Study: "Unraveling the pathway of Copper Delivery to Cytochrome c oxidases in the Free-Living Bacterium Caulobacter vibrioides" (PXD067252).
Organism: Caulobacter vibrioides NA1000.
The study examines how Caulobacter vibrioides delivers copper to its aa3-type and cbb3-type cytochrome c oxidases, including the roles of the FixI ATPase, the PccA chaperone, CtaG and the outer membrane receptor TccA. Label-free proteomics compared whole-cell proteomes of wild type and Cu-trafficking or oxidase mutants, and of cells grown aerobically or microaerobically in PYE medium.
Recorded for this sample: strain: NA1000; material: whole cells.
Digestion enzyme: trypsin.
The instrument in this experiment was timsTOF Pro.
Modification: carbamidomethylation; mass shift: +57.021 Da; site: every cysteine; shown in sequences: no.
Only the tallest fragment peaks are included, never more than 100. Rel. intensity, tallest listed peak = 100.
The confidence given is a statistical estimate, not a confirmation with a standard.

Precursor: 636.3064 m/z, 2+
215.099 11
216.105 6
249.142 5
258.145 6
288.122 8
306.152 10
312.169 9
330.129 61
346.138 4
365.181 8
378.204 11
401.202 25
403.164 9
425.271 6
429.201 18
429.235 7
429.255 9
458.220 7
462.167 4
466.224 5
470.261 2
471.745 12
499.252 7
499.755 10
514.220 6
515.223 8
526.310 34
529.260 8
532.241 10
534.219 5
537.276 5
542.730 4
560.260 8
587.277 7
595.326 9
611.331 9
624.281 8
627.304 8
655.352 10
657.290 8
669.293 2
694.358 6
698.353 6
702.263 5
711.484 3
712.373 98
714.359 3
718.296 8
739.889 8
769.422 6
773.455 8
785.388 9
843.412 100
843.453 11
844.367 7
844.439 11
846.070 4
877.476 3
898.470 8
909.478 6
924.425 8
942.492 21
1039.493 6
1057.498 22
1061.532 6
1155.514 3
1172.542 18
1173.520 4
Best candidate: VDDVMGETLHR
Match confidence: 99%
Mods: none; Monoisotopic mass: 1270.5976 Da; Protein: Deoxyguanosinetriphosphate triphosphohydrolase-like protein (CCNA_02087, B8GX62); Location: 266-276; Species: Caulobacter vibrioides; Observed mass: 1270.598 Da; Stretches of unproven order: T8-R11
What each peak is:
215.099: b2
288.122: GET internal
330.129: b3
401.202: a4
403.164: DVMG internal
429.201: b4
471.745: y8++
526.310: y4
529.260: y9++
627.304: precursor-H2O++
655.352: y5
694.358: y6-H2O
712.373: y6
843.412: y7
942.492: y8
1039.493: y9-H2O
1057.498: y9
1155.514: y10-NH3
1172.542: y10